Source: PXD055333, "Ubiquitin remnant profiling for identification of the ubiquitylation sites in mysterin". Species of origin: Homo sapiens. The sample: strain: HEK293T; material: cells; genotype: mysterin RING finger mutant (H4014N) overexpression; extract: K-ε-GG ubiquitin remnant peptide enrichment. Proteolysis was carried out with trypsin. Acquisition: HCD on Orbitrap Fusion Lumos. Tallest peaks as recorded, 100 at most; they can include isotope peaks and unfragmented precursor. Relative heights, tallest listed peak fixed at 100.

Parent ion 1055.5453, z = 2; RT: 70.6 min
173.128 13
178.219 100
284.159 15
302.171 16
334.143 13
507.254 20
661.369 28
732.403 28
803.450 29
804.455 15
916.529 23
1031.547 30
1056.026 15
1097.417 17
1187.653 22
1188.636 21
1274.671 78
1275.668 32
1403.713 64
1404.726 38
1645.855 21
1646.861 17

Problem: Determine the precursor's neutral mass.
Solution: Mass (neutral) 2109.076 Da, computed as (m/z − 1.00728) × 2.

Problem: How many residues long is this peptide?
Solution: The peptide is 19 residues long.

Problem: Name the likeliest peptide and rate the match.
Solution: {"SLTYK(gg)ESGVDIAAGNMLVK": "99%"}

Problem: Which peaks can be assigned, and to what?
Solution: 173.13 is a(2), 284.16 is b(3)-H2O, 302.17 is b(3), 507.25 is TYK(gg) internal, 661.37 is y(6), 732.40 is y(7), 803.45 is y(8), 804.46 is y(8)+i, 916.53 is y(9), 1031.55 is y(10), 1187.65 is y(12), 1274.67 is y(13), 1275.67 is y(13)+i, 1403.71 is y(14), 1404.73 is y(14)+i, 1645.86 is y(15), 1646.86 is y(15)+i

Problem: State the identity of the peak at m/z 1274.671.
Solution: m/z 1274.671 is identified as y(13), representing the last 13 residues (SGVDIAAGNMLVK), charge 1+.

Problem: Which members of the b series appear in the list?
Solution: b3.

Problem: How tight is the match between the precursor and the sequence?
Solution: The error is -0.7 ppm, given a calculated m/z of 1055.5461.